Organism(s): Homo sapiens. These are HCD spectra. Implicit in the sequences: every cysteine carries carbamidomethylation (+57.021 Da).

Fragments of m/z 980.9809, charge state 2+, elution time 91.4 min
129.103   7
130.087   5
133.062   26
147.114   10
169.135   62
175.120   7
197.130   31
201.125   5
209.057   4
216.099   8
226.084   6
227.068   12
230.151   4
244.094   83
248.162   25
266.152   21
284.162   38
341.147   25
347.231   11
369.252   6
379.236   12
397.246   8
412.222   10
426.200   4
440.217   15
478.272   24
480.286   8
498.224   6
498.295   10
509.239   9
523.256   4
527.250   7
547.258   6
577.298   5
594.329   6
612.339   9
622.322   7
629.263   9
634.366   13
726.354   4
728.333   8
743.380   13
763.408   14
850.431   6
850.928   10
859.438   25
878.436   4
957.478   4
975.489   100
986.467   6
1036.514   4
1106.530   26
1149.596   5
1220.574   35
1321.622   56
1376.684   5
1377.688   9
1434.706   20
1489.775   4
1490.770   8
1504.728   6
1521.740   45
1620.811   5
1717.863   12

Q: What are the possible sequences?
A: DQPVSLTNMPDEGVMVTK - 0.99

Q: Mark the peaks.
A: 975.49 = y9; 244.09 = b2; 169.14 = internal PV-28; 1321.62 = y12; 1521.74 = y14; 284.16 = internal PVS; 1220.57 = y11; 197.13 = internal PV; 1106.53 = y10; 248.16 = y2; 859.44 = y16^2; 341.15 = b3; 478.27 = y4; 266.15 = internal PVS-18; 1434.71 = y13; 440.22 = b4; 763.41 = y7; 634.37 = y6; 227.07 = b2-17; 1717.86 = y16; 347.23 = y3; 498.30 = internal PVSLT; 412.22 = a4; 850.93 = y16-17^2; 147.11 = y1; 629.26 = internal PDEGVM; 612.34 = internal PVSLTN; 509.24 = b5-18; 216.10 = a2; 397.25 = internal PVSL; 527.25 = b5; 129.10 = y1-18; 622.32 = b6-18; 986.47 = b9; 850.43 = y16-18^2; 498.22 = internal PDEGV; 226.08 = b2-18; 130.09 = y1-17; 1620.81 = y15; 201.13 = internal SL; 878.44 = y8; 230.15 = y2-18; 957.48 = y9-18